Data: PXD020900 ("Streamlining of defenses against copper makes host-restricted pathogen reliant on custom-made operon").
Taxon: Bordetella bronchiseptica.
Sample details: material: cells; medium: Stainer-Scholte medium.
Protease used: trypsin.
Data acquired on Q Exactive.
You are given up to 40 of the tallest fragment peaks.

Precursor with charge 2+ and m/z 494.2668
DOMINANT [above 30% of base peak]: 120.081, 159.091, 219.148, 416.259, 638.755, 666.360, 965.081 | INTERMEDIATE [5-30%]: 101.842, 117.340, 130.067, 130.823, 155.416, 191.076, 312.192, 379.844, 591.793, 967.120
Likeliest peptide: [Gln->pyro-Glu]-QLPSYGALR, probability 0.90
Calculated mass: 986.5185 Da
Mass error: +0.5 ppm
Matched intensity: 18%
Backbone bonds with an ion: 2 of 8
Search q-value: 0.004
From protein: Pyridoxal phosphate homeostasis protein (L490_2686, A0ABR4RE33)
Location: 170-178
Organism: Bordetella bronchiseptica
Observed mass: 986.519 Da
Residues whose order the peaks leave open: Q1-P3, S4-Y5, G6-R9
Marked peaks: 416.259 (y4) | 666.360 (y6)